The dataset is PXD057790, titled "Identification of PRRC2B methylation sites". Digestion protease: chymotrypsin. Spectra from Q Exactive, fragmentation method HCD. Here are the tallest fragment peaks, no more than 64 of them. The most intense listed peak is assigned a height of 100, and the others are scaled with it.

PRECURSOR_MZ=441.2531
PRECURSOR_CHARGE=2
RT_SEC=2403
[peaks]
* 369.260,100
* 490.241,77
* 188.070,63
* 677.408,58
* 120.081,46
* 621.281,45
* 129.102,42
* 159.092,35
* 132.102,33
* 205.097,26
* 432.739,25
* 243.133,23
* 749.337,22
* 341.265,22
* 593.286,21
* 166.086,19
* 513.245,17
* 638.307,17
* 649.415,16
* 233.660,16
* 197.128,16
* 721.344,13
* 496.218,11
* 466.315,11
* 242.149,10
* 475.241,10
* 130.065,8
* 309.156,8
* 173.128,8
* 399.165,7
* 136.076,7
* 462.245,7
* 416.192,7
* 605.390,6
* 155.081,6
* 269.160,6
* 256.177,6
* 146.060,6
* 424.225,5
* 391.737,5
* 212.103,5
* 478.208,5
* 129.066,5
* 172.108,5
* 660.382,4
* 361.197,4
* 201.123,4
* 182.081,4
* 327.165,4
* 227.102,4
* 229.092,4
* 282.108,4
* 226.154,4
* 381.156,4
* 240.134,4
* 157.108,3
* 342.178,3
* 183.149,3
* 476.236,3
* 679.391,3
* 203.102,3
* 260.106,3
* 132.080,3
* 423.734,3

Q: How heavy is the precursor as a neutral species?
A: M = (m/z − 1.00728) × 2 = 880.492 Da.

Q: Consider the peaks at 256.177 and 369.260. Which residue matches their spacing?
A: The separation is 113.083, consistent with leucine or isoleucine (L/I) at residue mass 113.084.

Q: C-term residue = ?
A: W, tryptophan.

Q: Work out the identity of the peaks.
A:
205.097,y1 +W
416.192,y3 +PN
513.245,y4 +P
256.177,b2 +RV
369.260,b3 +L
466.315,b4 +P
233.660,b4 2+
677.408,b6 +PN
399.165,y3-NH3
496.218,y4-NH3
660.382,b6-NH3
341.265,a3
649.415,a6
432.739,prec-NH3 2+
309.156,int PPN
159.092,imm(W)

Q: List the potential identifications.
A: RVLPPNW
Estimated confidence: 95%

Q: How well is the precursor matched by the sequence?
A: The calculated value is m/z 441.2532, and the resulting error is -0.3 ppm.